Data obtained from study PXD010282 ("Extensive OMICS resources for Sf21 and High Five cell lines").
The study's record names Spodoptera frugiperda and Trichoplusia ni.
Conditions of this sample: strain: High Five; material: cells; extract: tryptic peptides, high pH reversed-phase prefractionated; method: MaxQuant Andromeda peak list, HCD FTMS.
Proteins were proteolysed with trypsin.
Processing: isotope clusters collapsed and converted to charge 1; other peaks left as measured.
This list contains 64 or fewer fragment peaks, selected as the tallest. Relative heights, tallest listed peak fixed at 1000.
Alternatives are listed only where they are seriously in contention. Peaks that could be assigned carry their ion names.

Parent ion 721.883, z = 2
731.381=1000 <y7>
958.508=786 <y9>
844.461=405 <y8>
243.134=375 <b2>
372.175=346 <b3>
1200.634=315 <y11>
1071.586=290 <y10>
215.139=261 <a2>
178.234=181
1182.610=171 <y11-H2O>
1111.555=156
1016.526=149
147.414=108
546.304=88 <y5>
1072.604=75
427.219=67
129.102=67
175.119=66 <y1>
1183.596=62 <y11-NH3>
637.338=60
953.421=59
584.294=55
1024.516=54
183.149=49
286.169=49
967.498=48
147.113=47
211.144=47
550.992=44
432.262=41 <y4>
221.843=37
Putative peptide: LEELNLGQNGISR - very high, 99%
Modifications: none
Theoretical neutral mass: 1441.7525 Da
Share of listed intensity explained: 76%
Bond coverage: 8 of 12
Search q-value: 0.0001
Source protein: Leucine-rich repeat and immunoglobulin-like domain-containing nogo receptor-interacting protein 2 isoform X2 (LOC113493121, A0A7E5VEK9)
Taxon: Trichoplusia ni
Precursor neutral mass: 1441.751 Da
Order not fixed by the main ion series: L1-E2, G7-Q8, G10-S12